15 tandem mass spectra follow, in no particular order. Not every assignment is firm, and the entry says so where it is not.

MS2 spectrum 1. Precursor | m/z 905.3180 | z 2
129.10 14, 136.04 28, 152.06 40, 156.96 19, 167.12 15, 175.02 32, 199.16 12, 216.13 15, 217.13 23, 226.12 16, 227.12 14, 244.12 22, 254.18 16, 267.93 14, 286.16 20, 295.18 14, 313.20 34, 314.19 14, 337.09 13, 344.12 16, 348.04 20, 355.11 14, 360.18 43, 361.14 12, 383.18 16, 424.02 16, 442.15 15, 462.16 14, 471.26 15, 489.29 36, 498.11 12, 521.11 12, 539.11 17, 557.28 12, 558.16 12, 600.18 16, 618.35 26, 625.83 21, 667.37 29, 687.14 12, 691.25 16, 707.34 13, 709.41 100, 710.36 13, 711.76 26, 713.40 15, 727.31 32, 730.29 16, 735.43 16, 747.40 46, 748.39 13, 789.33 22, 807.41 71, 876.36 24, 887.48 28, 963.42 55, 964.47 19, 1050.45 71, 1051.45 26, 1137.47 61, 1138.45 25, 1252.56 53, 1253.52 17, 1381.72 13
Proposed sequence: SS(ph)SSEDSSSEEEEGQR
Certainty: 55%
Other possibilities: S(ph)SSSEDSSSEEEEGQR - 30%; SSS(ph)SEDSSSEEEEGQR - 10%
Positional isomers that this scan does not fully resolve.
Explained peaks (first sequence): 175.02: y1 | 360.18: y3 | 489.29: y4 | 618.35: y5 | 747.40: y6 | 876.36: y7 | 963.42: y8 | 1050.45: y9 | 1137.47: y10 | 1252.56: y11 | 691.25: y12^2+ | 558.16: b5 | 286.16: y2-17 | 471.26: y4-18 | 730.29: y6-17 | 244.12: b3-98 | 361.14: y3 M+1 | 748.39: y6 M+1 | 964.47: y8 M+1 | 1051.45: y9 M+1 | 1138.45: y10 M+1 | 1253.52: y11 M+1

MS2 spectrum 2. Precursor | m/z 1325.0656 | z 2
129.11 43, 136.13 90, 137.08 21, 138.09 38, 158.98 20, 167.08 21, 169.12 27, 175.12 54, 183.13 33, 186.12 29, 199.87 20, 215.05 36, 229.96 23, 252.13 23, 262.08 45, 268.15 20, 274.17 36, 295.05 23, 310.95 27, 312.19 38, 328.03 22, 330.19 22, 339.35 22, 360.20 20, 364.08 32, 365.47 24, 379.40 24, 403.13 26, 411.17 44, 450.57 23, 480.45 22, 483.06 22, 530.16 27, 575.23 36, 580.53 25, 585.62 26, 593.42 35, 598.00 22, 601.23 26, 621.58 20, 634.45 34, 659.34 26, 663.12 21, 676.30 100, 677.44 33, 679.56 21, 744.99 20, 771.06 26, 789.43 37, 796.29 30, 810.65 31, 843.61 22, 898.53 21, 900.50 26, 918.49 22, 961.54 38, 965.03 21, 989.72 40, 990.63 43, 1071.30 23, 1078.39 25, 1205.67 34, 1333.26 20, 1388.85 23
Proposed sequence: unknown

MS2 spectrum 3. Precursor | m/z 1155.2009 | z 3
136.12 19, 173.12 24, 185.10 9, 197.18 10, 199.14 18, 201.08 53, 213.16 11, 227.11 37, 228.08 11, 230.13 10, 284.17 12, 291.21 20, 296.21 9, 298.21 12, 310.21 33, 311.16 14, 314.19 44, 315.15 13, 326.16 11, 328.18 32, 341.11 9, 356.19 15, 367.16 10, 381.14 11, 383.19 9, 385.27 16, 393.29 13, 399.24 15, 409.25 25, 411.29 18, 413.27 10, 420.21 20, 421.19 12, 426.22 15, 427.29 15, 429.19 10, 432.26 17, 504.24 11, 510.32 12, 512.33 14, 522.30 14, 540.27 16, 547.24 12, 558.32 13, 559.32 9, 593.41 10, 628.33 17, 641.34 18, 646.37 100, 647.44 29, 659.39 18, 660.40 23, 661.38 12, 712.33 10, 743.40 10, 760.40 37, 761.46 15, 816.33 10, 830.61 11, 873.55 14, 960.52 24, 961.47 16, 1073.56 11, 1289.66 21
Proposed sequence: not identified

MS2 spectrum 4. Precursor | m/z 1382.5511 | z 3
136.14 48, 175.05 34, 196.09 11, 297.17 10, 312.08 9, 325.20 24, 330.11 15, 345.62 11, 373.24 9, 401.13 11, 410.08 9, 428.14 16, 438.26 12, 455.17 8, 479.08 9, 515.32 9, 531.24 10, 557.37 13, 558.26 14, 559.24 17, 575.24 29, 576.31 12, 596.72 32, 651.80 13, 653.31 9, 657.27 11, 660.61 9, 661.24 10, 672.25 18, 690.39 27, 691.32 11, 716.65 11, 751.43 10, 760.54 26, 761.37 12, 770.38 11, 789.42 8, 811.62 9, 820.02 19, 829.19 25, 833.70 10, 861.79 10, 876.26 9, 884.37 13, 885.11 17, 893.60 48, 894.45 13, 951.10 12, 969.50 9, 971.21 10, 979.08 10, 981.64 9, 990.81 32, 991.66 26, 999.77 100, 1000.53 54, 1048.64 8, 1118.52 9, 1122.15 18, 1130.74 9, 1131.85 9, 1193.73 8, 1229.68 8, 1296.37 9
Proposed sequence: no confident match

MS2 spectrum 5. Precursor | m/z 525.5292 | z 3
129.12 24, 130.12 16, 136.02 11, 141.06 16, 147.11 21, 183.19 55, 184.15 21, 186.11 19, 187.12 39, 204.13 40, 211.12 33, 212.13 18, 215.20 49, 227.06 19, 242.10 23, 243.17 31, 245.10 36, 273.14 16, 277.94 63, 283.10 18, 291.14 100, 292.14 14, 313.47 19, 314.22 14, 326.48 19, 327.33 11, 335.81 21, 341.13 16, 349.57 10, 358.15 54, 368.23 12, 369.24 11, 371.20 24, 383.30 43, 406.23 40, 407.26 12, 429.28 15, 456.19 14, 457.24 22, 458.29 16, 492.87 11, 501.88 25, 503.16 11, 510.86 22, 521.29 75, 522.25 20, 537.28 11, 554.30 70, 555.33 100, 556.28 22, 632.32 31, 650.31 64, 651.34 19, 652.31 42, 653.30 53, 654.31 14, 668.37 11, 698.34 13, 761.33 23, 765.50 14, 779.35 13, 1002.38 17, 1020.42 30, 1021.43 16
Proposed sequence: IEDVGS(ph)DEEDDSGK
Certainty: 99%
Other possibilities: none
Modified residues: phosphorylation on S6; Matched intensity: 40%
Explained peaks: 147.11: y1 | 204.13: y2 | 291.14: y3 | 406.23: y4 | 521.29: y5 | 650.31: y6 | 779.35: y7 | 243.17: b2 | 358.15: b3 | 457.24: b4 | 129.12: y1-18 | 186.11: y2-18 | 273.14: y3-18 | 761.33: y7-18 | 510.86: y10-98^2+ | 698.34: b7-98 | 215.20: a2 | 429.28: a4 | 492.87: precursor-98^3+ | 407.26: y4 M+1 | 522.25: y5 M+1 | 651.34: y6 M+1

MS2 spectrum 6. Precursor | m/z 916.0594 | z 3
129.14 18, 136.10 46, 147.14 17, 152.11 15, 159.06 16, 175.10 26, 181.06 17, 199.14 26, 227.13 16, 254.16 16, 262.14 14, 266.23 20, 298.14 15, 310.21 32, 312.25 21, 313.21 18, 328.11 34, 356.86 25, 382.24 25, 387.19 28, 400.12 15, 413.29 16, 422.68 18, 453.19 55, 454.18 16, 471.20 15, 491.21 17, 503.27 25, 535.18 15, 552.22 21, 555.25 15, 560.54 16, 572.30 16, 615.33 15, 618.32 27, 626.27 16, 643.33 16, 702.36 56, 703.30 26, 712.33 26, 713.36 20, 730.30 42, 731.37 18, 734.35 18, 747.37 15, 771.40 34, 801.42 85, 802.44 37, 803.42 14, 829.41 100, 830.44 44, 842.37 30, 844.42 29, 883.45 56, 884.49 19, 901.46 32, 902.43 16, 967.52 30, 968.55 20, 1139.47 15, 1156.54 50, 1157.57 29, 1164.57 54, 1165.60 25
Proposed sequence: RDDGQASVPTEISGTS(ph)PVS(ph)PNTQDK
Certainty: 65%
Other possibilities: RDDGQASVPTEIS(ph)GTSPVS(ph)PNTQDK - 20%; RDDGQASVPTEISGT(ph)SPVS(ph)PNTQDK - 10%
Positional isomers that this scan does not fully resolve.
Explained peaks (first sequence): 147.14: y1 | 262.14: y2 | 491.21: y4 | 702.36: y6 | 387.19: b3 | 572.30: b5 | 643.33: b6 | 730.30: b7 | 829.41: b8 | 1156.54: b11 | 771.40: y7-98 | 967.52: y9-98 | 618.32: y11-98^2+ | 254.16: b2-18 | 555.25: b5-17 | 712.33: b7-18 | 1139.47: b11-17 | 615.33: a6 | 801.42: a8 | 129.14: a1 or y1-18 | 626.27: b6-17 or b12-18^2+ | 883.45: precursor-98^3+ | 703.30: y6 M+1 | 731.37: b7 M+1 | 830.44: b8 M+1 | 1157.57: b11 M+1

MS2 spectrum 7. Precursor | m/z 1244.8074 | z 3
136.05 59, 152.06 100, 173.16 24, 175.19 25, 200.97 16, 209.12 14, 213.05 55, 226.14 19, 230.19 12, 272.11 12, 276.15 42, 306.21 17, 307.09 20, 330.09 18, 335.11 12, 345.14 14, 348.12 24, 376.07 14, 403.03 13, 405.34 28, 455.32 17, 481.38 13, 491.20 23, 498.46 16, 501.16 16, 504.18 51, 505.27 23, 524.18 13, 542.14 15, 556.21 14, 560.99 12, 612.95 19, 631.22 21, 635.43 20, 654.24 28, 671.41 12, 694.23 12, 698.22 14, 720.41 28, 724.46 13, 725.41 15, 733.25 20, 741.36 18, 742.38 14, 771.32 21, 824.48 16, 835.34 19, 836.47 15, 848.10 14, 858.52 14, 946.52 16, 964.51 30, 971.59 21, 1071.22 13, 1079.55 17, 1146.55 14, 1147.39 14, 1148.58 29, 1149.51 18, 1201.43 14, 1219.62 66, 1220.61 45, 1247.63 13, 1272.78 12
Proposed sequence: not identified

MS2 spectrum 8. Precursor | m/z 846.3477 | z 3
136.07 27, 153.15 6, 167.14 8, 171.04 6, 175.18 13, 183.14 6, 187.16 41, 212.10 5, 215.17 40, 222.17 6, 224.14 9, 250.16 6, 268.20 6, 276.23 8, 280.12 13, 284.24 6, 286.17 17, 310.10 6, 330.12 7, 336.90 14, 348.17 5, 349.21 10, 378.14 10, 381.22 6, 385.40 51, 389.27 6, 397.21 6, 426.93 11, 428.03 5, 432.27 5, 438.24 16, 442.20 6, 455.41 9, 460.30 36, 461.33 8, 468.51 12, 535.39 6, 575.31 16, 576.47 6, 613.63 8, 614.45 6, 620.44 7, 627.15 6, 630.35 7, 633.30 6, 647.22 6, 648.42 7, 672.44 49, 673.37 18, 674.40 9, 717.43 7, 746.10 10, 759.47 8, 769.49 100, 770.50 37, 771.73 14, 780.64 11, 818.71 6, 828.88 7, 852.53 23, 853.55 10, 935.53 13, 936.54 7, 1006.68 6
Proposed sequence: DVATS(ph)PIS(ph)PTENNTT(ph)PPDALTR
Certainty: 40%
Other possibilities: DVAT(ph)SPIS(ph)PTENNTT(ph)PPDALTR - 10%; DVATS(ph)PISPT(ph)ENNTT(ph)PPDALTR - 5%; DVAT(ph)S(ph)PISPTENNTT(ph)PPDALTR - 5%
Positional isomers that this scan does not fully resolve.
Explained peaks (first sequence): 175.18: y1 | 276.23: y2 | 389.27: y3 | 460.30: y4 | 575.31: y5 | 672.44: y6 | 336.90: y6^2+ | 769.49: y7 | 385.40: y7^2+ | 215.17: b2 | 286.17: b3 | 852.53: y8-98 | 426.93: y8-98^2+ | 268.20: b3-18 | 633.30: b6-18 | 187.16: a2 | 461.33: y4 M+1 | 576.47: y5 M+1 | 673.37: y6 M+1 | 770.50: y7 M+1 | 853.55: y8-98 M+1

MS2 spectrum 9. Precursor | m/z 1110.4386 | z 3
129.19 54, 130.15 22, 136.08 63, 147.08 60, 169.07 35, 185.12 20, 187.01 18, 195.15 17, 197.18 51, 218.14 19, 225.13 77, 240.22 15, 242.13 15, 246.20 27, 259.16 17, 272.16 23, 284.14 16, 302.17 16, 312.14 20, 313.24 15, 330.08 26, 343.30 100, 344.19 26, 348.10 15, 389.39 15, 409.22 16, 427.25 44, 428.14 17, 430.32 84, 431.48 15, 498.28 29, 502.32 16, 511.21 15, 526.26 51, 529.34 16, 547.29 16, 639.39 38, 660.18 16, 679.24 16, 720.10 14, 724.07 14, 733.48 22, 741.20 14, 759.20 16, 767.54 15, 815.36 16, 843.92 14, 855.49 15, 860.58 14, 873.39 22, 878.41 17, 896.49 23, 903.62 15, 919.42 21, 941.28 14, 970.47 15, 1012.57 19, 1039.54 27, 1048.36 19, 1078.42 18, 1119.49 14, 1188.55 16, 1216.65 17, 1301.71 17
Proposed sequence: HSSDVLKEES(ph)EDDQNHS(ph)DEDNTEVSPVK
Certainty: 50%
Other possibilities: HSSDVLKEES(ph)EDDQNHSDEDNT(ph)EVSPVK - 30%; HSSDVLKEESEDDQNHS(ph)DEDNT(ph)EVSPVK - 10%
Positional isomers that this scan does not fully resolve.
Explained peaks (first sequence): 147.08: y1 | 246.20: y2 | 343.30: y3 | 430.32: y4 | 529.34: y5 | 873.39: y8 | 225.13: b2 | 312.14: b3 | 427.25: b4 | 526.26: b5 | 639.39: b6 | 767.54: b7 | 896.49: b8 | 129.19: y1-18 | 855.49: y8-18 | 970.47: y9-18 | 1301.71: y12-98 | 720.10: y13-98^2+ | 409.22: b4-18 | 878.41: b8-18 | 197.18: a2 | 284.14: a3 | 498.28: a5 | 428.14: b4 M+1 | 431.48: y4 M+1

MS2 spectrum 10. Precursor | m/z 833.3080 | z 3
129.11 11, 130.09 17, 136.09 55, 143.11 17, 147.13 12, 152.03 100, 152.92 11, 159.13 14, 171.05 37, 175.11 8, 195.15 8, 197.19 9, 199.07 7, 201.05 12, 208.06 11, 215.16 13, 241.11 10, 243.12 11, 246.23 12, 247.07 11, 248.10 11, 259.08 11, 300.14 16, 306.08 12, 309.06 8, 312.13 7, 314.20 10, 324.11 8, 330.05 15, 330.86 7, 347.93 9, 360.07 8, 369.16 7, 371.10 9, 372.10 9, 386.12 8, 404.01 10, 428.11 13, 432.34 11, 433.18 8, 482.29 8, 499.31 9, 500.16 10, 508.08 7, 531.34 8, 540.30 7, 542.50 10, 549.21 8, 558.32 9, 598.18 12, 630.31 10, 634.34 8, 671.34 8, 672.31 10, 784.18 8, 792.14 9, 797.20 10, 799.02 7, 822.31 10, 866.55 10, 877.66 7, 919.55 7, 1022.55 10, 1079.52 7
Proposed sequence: VAELEEEQS(ph)QGS(ph)SS(ph)YSDWVK
Certainty: 25%
Other possibilities: VAELEEEQS(ph)QGSS(ph)S(ph)YSDWVK - 20%; VAELEEEQSQGS(ph)S(ph)S(ph)YSDWVK - 20%; VAELEEEQS(ph)QGS(ph)S(ph)SYSDWVK - 10%
Positional isomers that this scan does not fully resolve.
Explained peaks (first sequence): 147.13: y1 | 246.23: y2 | 432.34: y3 | 634.34: y5 | 171.05: b2 | 300.14: b3 | 671.34: b6 | 129.11: y1-18 | 130.09: y1-17 | 143.11: a2 | 136.09: imm(Y) | 159.13: imm(W)

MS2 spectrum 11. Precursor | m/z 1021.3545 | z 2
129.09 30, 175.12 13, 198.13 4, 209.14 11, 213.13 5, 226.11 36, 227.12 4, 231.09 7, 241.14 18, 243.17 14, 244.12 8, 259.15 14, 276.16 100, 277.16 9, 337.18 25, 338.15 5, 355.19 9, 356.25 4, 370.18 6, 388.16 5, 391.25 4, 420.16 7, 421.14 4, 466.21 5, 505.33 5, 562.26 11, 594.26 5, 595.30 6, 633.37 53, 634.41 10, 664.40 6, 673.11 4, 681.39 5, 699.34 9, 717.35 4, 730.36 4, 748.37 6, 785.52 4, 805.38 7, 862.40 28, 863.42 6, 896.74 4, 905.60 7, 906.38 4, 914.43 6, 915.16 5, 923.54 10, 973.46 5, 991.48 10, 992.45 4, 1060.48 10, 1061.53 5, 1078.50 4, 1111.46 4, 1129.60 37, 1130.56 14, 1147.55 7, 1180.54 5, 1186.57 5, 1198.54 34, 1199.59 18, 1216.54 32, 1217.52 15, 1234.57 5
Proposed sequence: EEENKS(ph)S(ph)SEGGDAGNDTR
Certainty: 70%
Other possibilities: EEENKS(ph)SS(ph)EGGDAGNDTR - 15%; EEENKSS(ph)S(ph)EGGDAGNDTR - 15%
Positional isomers that this scan does not fully resolve.
Explained peaks (first sequence): 175.12: y1 | 276.16: y2 | 391.25: y3 | 505.33: y4 | 562.26: y5 | 633.37: y6 | 748.37: y7 | 805.38: y8 | 862.40: y9 | 991.48: y10 | 1078.50: y11 | 259.15: b2 | 388.16: b3 | 730.36: y7-18 | 973.46: y10-18 | 1060.48: y11-18 | 1147.55: y12-98 | 241.14: b2-18 | 370.18: b3-18 | 699.34: b6-98 | 231.09: a2 | 634.41: y6 M+1 | 863.42: y9 M+1 | 992.45: y10 M+1

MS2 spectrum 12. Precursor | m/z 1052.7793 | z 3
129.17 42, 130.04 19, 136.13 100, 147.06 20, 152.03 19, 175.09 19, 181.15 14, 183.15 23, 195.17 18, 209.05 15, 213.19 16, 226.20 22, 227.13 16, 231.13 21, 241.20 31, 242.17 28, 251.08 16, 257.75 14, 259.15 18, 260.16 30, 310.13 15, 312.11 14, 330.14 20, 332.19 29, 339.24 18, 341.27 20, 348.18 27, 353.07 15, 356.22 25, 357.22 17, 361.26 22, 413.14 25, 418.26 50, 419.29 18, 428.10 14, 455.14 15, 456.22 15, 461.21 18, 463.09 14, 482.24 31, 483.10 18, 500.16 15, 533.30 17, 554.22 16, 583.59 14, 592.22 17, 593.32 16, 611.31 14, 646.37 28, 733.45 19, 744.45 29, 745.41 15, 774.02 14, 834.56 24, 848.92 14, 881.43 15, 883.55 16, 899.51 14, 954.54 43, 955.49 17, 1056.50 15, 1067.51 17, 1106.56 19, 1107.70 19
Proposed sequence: unassigned

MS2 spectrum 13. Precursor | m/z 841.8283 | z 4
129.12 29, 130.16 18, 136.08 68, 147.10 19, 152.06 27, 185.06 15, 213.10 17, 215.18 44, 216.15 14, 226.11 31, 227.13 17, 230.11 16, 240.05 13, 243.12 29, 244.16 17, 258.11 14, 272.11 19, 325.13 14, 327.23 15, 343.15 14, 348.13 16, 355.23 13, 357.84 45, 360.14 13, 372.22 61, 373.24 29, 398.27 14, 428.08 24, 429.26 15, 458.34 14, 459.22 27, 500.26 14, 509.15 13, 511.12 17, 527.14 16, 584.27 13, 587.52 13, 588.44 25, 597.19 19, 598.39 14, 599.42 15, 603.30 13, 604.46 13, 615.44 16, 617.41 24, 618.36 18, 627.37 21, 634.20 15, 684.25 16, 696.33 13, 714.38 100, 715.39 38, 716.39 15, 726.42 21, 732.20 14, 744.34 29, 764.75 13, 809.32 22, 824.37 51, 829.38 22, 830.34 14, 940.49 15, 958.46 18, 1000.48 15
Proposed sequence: unassigned

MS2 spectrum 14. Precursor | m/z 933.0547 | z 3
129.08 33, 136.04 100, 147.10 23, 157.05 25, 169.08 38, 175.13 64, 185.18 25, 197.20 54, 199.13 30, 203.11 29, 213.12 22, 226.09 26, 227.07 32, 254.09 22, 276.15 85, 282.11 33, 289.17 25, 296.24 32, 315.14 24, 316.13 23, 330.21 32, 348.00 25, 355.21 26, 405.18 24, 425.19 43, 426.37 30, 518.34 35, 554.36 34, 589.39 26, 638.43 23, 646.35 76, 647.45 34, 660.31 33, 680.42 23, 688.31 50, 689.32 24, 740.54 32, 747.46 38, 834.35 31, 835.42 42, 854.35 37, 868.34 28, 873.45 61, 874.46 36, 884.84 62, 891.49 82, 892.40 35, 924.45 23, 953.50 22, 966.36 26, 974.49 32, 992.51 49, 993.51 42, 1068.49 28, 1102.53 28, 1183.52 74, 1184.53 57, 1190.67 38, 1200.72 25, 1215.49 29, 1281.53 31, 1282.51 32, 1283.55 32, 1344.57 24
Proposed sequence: SDISERPS(ph)VDDVES(ph)ETGSTGALETR
Certainty: 70%
Other possibilities: SDISERPS(ph)VDDVESET(ph)GSTGALETR - 10%; SDIS(ph)ERPSVDDVES(ph)ETGSTGALETR - 10%
Positional isomers that this scan does not fully resolve.
Explained peaks (first sequence): 175.13: y1 | 276.15: y2 | 405.18: y3 | 518.34: y4 | 589.39: y5 | 646.35: y6 | 747.46: y7 | 834.35: y8 | 891.49: y9 | 992.51: y10 | 203.11: b2 | 688.31: b6 | 1281.53: b11 | 157.05: y1-18 | 953.50: b9-98 | 1068.49: b10-98 | 1183.52: b11-98 | 924.45: a8 | 660.31: y13-98^2+ or a6 | 854.35: b15-98^2+ or b8-98 | 647.45: y6 M+1 | 689.32: b6 M+1 | 892.40: y9 M+1 | 1184.53: b11-98 M+1

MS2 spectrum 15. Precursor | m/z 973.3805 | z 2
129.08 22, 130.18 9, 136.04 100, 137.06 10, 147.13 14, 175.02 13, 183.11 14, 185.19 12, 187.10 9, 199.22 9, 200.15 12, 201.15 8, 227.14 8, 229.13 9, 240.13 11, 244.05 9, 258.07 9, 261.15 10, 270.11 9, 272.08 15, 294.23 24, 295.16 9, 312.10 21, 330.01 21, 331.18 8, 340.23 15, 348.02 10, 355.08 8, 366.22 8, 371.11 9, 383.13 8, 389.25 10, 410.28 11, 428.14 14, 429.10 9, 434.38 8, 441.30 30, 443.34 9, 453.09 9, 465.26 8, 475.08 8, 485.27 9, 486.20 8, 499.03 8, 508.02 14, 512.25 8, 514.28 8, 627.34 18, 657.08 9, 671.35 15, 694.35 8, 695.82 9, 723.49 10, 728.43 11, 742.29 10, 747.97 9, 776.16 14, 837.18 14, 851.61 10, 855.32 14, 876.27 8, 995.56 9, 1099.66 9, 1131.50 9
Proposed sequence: AQPSS(ph)S(ph)EDELDSVFFK
Certainty: 75%
Other possibilities: AQPS(ph)SS(ph)EDELDSVFFK - 20%; AQPS(ph)S(ph)SEDELDSVFFK - 5%
Positional isomers that this scan does not fully resolve.
Explained peaks (first sequence): 147.13: y1 | 294.23: y2 | 441.30: y3 | 627.34: y5 | 742.29: y6 | 1099.66: y9 | 200.15: b2 | 129.08: y1-18 | 183.11: b2-17 | 366.22: b4-18

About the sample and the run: Sample source (organism): Mus musculus. MS instrument: Orbitrap Fusion Lumos. Expect fragment mass errors of up to 0.5 m/z.